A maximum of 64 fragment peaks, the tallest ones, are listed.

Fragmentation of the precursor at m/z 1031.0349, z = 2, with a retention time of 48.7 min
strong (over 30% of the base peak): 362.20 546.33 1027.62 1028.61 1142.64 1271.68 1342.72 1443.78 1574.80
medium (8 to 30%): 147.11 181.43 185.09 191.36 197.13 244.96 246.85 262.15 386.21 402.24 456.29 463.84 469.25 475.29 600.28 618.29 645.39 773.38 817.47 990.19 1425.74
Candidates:
1. TGINTMTAEDPLTAVAIGTGK, high
Formula: C87H149N23O32S | Calculated monoisotopic mass: 2060.0460 Da | Precursor error: +4.5 ppm | Protein match: Cell shape-determining protein MreB (mreB, B0MHP8) | Residues the ladder does not order: T1-N4, P11-L12, T13-A14, G18-G20
Assignments:
- y1, 147.11
- y4, 362.20
- b4, 386.21
- b5-H2O, 469.25
- y5, 475.29
- y6, 546.33
- b6-H2O, 600.28
- b6, 618.29
- y7, 645.39
- y9, 817.47
- y11, 1027.62
- y12, 1142.64
- y13, 1271.68
- y14, 1342.72
- y15-H2O, 1425.74
- y15, 1443.78
- y16, 1574.80

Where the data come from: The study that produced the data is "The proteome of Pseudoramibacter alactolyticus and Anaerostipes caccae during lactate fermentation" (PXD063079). The study's record names Anaerostipes caccae and Pseudoramibacter alactolyticus. The proteins were cleaved with trypsin. Which instrument and fragmentation? Q Exactive and HCD.